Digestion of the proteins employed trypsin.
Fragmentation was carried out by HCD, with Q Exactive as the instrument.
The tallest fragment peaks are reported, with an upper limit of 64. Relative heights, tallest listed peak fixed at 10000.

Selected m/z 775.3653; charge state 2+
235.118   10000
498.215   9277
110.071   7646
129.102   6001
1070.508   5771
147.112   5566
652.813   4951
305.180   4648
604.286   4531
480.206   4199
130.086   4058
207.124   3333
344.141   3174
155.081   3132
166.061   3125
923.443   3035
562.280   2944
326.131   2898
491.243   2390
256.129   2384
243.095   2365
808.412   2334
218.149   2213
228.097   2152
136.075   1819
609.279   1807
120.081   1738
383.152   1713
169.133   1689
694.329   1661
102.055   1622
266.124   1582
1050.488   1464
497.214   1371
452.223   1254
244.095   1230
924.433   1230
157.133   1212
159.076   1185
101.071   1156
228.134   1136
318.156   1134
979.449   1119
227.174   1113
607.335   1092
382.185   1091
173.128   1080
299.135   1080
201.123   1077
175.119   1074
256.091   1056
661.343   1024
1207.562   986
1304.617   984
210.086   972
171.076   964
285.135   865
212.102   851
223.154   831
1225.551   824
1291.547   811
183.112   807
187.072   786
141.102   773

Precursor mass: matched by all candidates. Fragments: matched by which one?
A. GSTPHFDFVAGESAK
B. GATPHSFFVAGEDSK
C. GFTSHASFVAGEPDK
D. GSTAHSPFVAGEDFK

A fits best.

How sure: 99%
Assignments:
147.112,y1
218.149,y2
305.180,y3
491.243,y5
562.280,y6
661.343,y7
808.412,y8
923.443,y9
1070.508,y10
1207.562,y11
604.286,y11²⁺
1304.617,y12
652.813,y12²⁺
129.102,y1-H2O
130.086,y1-NH3
201.123,y2-NH3
694.329,y13-H2O²⁺
228.097,b3-H2O
609.279,b6-H2O
159.076,int SA
187.072,int GE
207.124,int PH-CO
228.134,int VAG
235.118,int PH
285.135,int HF
382.185,int PHF
497.214,int PHFD
102.055,Imm-E
110.071,Imm-H
120.081,Imm-F